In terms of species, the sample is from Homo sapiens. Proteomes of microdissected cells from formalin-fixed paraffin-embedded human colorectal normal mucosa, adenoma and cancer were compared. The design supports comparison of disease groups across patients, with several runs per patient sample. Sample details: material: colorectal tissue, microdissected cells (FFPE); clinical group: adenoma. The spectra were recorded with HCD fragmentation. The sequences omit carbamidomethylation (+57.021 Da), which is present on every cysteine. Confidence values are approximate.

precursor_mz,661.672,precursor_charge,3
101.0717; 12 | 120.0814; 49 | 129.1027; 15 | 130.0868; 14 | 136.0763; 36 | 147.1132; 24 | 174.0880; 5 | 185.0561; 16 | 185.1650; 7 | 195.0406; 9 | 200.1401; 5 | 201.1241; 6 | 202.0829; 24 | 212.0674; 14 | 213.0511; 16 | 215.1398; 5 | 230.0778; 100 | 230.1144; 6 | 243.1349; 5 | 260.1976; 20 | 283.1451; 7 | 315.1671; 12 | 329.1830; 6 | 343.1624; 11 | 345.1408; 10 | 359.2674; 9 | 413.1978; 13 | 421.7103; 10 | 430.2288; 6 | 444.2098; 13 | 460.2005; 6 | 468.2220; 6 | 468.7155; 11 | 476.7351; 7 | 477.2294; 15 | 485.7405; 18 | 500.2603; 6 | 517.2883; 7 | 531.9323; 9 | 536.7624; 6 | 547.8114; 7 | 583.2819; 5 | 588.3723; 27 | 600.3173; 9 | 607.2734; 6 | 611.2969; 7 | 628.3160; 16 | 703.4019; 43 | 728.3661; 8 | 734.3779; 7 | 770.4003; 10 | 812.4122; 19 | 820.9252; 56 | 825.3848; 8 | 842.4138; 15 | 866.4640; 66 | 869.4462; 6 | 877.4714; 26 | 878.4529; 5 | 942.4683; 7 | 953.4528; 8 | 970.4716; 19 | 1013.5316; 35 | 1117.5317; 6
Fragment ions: imm(Q) (101.0717), imm(F) (120.0814), y1-H2O (129.1027), y1-NH3 (130.0868), imm(Y) (136.0763), y1 (147.1132), a2 (202.0829), b2-H2O (212.0674), b2-NH3 (213.0511), internal IT (215.1398), b2 (230.0778), internal TQ (230.1144), y2 (260.1976), a3 (315.1671), internal NIT (329.1830), b3 (343.1624), internal DTQ (345.1408), y3 (359.2674), b7-NH3++ (413.1978), b7++ (421.7103), b4 (444.2098), b8-H2O++ (476.7351), b8-NH3++ (477.2294), b8++ (485.7405), internal TRQN (500.2603), b5-NH3 (583.2819), y5 (588.3723), b5 (600.3173), y10++ (628.3160), y6 (703.4019), b6 (728.3661), y12++ (770.4003), y13-NH3++ (812.4122), y13++ (820.9252), b7-NH3 (825.3848), b7 (842.4138), y7 (866.4640), y14++ (877.4714), b8-NH3 (953.4528), b8 (970.4716), y8 (1013.5316), b9 (1117.5317)
Sequence: DNITRQNQFYDTQVIK
Posterior probability: 0.99
Formula: C86H135N25O29; Monoisotopic mass: 1981.9858 Da; Neutral mass: 1981.994 Da; Residues whose order the peaks leave open: D1-N2, T12-Q13